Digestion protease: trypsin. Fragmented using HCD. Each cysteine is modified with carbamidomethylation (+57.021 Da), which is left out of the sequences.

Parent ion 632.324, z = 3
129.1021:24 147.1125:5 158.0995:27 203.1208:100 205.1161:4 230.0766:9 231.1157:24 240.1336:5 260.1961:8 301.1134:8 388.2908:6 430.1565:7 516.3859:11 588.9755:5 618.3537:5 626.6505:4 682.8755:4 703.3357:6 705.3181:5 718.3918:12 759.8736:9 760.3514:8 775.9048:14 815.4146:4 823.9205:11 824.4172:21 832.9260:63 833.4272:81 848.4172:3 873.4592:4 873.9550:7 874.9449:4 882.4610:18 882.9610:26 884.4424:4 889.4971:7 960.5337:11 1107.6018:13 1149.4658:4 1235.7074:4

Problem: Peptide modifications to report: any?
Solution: The answer is no.

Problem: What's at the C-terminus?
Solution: Lysine, symbol K.

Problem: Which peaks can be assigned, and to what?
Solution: y1 +K 147.11, y2 +L 260.20, y3 +K 388.29, y4 +K 516.39, y7 +EED 889.50, y8 +A 960.53, y9 +F 1107.60, y10 +K 1235.71, y10^2+ 618.35, y11^2+ +E 682.88, y12^2+ +A 718.39, y13^2+ +D 775.90, y14^2+ +N 832.93, y15^2+ +V 882.46, b2 +MV 231.12, y1-18 129.10, y14-18^2+ 823.92, y14-17^2+ 824.42, y15-18^2+ 873.46, y15-17^2+ 873.96, a2 203.12, precursor-17^3+ 626.65, internal ND 230.08, internal NDA 301.11, internal NDAE 430.16, y14^2+ 13C 833.43, y15^2+ 13C 882.96

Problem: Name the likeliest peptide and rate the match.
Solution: MVNDAEKFAEEDKKLK, 99%

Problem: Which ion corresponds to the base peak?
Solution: The identity of the m/z 203.1208 peak is a2: the first 2 residues (MV), charge 1+, minus CO.

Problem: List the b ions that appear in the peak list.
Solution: b2.